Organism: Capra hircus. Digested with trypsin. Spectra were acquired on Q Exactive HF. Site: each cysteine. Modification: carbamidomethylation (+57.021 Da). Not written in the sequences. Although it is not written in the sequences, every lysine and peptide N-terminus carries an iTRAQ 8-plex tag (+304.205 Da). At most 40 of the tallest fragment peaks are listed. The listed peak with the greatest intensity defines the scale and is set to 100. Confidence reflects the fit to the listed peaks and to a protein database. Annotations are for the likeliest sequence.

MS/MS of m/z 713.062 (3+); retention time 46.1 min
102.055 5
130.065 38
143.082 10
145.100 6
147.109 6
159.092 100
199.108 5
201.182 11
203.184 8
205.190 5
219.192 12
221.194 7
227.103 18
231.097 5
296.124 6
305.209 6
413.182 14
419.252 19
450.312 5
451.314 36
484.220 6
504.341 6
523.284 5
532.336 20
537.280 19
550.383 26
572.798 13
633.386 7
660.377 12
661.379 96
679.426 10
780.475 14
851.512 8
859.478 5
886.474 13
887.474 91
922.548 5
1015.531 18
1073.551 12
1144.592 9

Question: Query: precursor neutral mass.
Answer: (m/z − 1.00728) × 3 = 2136.164 Da.

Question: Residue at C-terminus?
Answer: Residue: lysine (K).

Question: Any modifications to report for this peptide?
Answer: None.

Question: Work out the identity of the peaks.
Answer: 102.055 imm(E), 143.082 internal AA, 159.092 imm(W), 199.108 internal EP-CO, 227.103 internal EP, 231.097 internal TE, 305.209 whole tag, 413.182 internal PEW, 419.252 b1, 451.314 y1, 484.220 internal PEWA, 504.341 a2, 532.336 b2, 550.383 y2, 633.386 a3, 661.379 b3, 679.426 y3, 780.475 y4, 851.512 y5, 859.478 a5, 887.474 b5, 922.548 y6, 1073.551 b6, 1144.592 b7

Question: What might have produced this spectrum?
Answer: NLEPEWAAAATEVK, probability 0.99